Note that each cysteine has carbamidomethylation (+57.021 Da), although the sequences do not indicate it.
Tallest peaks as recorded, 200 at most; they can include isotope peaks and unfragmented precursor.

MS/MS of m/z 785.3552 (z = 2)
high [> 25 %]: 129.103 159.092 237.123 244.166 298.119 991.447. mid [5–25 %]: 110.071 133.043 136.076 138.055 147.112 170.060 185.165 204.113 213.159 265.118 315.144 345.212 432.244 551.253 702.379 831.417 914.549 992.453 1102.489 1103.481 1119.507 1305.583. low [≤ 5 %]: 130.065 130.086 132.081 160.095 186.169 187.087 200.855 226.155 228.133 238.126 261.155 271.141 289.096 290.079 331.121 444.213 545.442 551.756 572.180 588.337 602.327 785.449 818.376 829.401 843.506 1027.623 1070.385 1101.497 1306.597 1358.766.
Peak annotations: y1 +K at 147.112, y2 +P at 244.166, y3 +T at 345.212, y4 +S at 432.244, y6 +GV at 588.337, y7 +N at 702.379, y8 +E at 831.417, y9 +C at 991.447, y10 +Q at 1119.507, y11 +W at 1305.583, b2 +TY at 265.118, y1-H2O at 129.103, y1-NH3 at 130.086, y2-H2O at 226.155, y10-H2O at 1101.497, y10-NH3 at 1102.489, y10-H2O++ at 551.253, a2 at 237.123, internal NGV at 271.141, internal QC at 289.096, internal CE at 290.079, internal WQ at 315.144, imm. C(cam) at 133.043, imm. Y at 136.076, imm. W at 159.092, imm. W isotope at 160.095, a2 isotope at 238.126, y10-H2O++ isotope at 551.756, y9 isotope at 992.453, y11 isotope at 1306.597
Top candidate: TYWQCENGVSTPK
Confidence: high
Mods: only the fixed ones
Elemental formula: C68H100N18O23S
Theoretical neutral mass: 1568.6929 Da
Bond coverage: 10 of 12
From protein: Chitin-binding type-2 domain-containing protein (DPMN_064731, A0A9D4CE42)
Species: Dreissena polymorpha
Observed mass: 1568.696 Da

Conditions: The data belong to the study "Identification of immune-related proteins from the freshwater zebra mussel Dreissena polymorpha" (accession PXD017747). The specimen is from Dreissena polymorpha. The protease here was trypsin. These spectra were measured on Q Exactive HF.